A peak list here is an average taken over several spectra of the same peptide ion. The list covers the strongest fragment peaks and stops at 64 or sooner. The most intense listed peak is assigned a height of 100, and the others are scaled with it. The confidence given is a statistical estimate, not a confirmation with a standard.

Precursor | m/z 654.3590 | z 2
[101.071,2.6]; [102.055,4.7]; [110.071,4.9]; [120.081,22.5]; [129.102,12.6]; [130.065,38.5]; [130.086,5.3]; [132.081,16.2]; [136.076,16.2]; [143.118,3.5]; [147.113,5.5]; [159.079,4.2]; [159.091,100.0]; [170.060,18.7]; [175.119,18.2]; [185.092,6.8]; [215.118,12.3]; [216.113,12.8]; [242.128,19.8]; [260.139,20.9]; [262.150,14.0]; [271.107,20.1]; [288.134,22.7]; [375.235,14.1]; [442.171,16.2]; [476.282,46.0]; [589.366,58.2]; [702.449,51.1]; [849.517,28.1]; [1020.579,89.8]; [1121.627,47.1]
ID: WTGNFLLTLSR
Confidence: very strong, 99%
Alternative assignments: nothing close
Mods: none
Molecular formula: C61H94N16O16
Matched intensity: 73%
Cleavages seen: 9 of 10
Source protein: Gamma-glutamylputrescine oxidoreductase (puuB, P37906)
Location: 336-346
Species: Escherichia coli
Explained peaks:
  120.08 imm(F)
  159.08 internal TG
  159.09 imm(W)
  175.12 y(1)
  260.14 a(2)
  262.15 y(2)
  288.13 b(2)
  375.24 y(3)
  442.17 b(4)-17
  476.28 y(4)
  589.37 y(5)
  702.45 y(6)
  849.52 y(7)
  1020.58 y(9)
  1121.63 y(10)

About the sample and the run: Material from Escherichia coli was analysed. Fragment ions were generated by HCD.